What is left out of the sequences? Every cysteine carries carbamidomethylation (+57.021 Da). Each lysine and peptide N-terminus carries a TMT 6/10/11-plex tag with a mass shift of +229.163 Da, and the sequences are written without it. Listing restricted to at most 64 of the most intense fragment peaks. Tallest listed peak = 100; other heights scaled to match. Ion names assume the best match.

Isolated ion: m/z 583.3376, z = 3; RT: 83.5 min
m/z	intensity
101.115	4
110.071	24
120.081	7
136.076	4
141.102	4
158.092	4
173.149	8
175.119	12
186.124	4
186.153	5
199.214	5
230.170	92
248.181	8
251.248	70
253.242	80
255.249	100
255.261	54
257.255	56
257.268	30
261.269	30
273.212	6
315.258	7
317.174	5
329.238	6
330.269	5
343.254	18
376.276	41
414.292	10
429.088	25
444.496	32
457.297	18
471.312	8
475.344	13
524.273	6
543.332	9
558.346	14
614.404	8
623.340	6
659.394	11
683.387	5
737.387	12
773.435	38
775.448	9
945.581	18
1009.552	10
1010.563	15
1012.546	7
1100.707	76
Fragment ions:
230.170	cleaved tag
315.258	a_1
343.254	b_1
376.276	y_1
414.292	b_2
471.312	b_3
475.344	y_2
558.346	b_4
659.394	b_5
773.435	b_6
775.448	y_5
Likeliest peptide: IAGSTNVTGDQVK (confidence 0.99)
Modifications: only the fixed ones; Molecular formula: C69[13C]8H132N18[15N]2O25; Calculated monoisotopic mass: 1746.9882 Da; Residues the ladder does not order: V7-T8, G9-Q11

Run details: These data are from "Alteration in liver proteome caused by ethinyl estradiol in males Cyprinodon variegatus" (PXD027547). The biological source of the sample is Cyprinodon variegatus. Sample conditions: run type: fraction series; material: liver; sex: male; TMT mix: 5 ethinyl estradiol 100 ng/L pools and 5 solvent control (DMSO) pools; time: 7 days exposure. Digestion was done with trypsin. Source instrument: LTQ Orbitrap Elite.